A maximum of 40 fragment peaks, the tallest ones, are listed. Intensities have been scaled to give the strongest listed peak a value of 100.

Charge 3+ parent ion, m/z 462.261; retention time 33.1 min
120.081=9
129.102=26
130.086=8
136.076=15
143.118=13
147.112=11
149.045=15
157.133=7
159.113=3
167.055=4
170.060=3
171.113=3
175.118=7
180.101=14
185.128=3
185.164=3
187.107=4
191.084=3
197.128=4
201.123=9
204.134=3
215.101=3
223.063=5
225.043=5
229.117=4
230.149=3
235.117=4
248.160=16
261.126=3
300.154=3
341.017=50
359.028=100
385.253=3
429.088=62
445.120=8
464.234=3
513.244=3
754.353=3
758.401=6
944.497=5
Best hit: VDLISVGPAKEEK
Reliability: 80%
Observed mass: 1383.761 Da
Fragment assignments: 147.112 (y1) | 758.401 (y7) | 944.497 (y9) | 215.101 (b2) | 129.102 (y1-H2O) | 130.086 (y1-NH3) | 464.234 (y9-NH3^2) | 187.107 (a2)

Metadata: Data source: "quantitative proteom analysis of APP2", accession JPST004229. The sample was sourced from Arabidopsis thaliana. The study examines how Rubisco large subunit (RbcL) in Arabidopsis is processed at its N-terminus by chloroplast aminopeptidases (MetAP1C, AMPP2) and the acetyltransferase GNAT7. It asks how disrupting this pathway affects Rubisco assembly, stimulation and stability. This dataset is a quantitative proteome analysis related to AMPP2. Digestion of the proteins employed trypsin. The instrument was Orbitrap Exploris 480, and the fragmentation method was HCD.